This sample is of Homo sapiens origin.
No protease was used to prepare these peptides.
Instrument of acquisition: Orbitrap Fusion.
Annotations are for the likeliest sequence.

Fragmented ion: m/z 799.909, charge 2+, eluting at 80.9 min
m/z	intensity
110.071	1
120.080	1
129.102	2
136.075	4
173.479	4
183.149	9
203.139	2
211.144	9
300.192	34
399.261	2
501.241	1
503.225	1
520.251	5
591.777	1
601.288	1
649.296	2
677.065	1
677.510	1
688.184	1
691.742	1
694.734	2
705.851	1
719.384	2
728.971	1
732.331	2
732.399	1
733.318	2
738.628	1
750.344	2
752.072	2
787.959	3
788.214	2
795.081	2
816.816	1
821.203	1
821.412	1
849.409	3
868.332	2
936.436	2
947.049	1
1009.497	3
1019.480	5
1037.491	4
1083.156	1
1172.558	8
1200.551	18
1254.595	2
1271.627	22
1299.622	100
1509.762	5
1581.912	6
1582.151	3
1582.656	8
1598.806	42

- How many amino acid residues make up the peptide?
  The peptide has 14 residues.

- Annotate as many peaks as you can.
  immonium F 120.080
immonium Y 136.075
internal-PL-CO 183.149
y2 203.139
internal-PL 211.144
y3 300.192
y4 399.261
b4-NH3 503.225
b4 520.251
b10-H2O^2 591.777
b5 649.296
b6-H2O 732.331
y7-H2O 732.399
b6-NH3 733.318
b6 750.344
a7 821.412
b7 849.409
b8 936.436
a9 1009.497
b9-H2O 1019.480
b9 1037.491
a10 1172.558
b10 1200.551
a11 1271.627
b11 1299.622
b13 1509.762
parent 1598.806

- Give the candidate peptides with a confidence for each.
  RTFDETVSTYVPLA
Confidence in the match: 99%

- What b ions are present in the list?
  b4, b5, b6, b7, b8, b9, b10, b11 and b13.

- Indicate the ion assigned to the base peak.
  m/z: 1299.622 | Ion: b11 | Description: the first 11 residues (RTFDETVSTYV), charge 1+